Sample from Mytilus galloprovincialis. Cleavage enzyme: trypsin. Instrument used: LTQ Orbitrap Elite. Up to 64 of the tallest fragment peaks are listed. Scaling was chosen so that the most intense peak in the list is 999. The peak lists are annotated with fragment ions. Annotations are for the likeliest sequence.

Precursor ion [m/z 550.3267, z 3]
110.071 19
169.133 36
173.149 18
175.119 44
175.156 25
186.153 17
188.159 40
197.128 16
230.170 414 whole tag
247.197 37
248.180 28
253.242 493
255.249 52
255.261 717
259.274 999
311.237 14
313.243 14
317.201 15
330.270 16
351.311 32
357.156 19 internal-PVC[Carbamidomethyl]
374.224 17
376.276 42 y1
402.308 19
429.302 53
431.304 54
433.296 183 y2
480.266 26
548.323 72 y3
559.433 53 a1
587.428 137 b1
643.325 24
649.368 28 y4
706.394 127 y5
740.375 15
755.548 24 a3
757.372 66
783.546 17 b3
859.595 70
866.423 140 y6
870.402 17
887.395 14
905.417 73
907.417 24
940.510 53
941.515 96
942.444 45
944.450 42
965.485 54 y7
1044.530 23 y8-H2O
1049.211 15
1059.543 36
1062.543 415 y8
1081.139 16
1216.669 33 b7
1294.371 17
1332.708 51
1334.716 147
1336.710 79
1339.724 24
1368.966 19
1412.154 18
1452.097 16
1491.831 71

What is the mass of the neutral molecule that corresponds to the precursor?
Using (m/z − 1.00728) × 3, the mass is 1647.958 Da.

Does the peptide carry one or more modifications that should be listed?
Yes, it is modified: a TMT 6/10/11-plex tag on the N-terminus, a TMT 6/10/11-plex tag on K1, carbamidomethylation on C4 and a TMT 6/10/11-plex tag on K9.

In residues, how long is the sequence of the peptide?
9 residues.

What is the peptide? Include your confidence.
[TMT6plex]-K[TMT6plex]PVC[Carbamidomethyl]GTDGK[TMT6plex]
Certainty: confident, 99%